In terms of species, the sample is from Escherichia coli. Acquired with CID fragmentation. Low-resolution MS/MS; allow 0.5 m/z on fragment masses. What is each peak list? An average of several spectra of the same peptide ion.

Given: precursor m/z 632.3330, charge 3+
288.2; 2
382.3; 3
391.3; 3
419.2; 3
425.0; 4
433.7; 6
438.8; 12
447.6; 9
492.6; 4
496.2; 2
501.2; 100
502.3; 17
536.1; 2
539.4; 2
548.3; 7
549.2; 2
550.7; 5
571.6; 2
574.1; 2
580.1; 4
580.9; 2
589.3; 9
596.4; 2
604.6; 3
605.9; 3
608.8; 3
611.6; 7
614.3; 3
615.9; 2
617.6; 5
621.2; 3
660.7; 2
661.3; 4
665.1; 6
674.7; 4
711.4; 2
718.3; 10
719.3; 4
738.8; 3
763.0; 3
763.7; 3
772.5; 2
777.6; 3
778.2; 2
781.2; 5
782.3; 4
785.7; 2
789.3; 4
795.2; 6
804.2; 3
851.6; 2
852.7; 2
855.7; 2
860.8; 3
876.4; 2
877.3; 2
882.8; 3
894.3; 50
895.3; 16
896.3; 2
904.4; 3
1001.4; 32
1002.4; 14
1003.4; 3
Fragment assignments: y3+ at 419.2 | y4+ at 548.3 | y5+ at 661.3 | y6+ at 718.3 | y7+ at 789.3 | y8+ at 904.4 | y9+ at 1001.4 | y9++ at 501.2 | y10++ at 550.7 | b9+ at 894.3 | b9++ at 447.6 | b12++ at 589.3 | b15++ at 738.8 | b17++ at 860.8 | b9-H2O+ at 876.4 | b9-H2O++ at 438.8 | y4+ isotope at 549.2 | y6+ isotope at 719.3 | b9+ isotope at 895.3 | y9+ isotope at 1002.4
Leading candidate: IGAHAPFTVPDAGLEMLR, probability 99%
Bonds covered: 9 of 17; Organism: Escherichia coli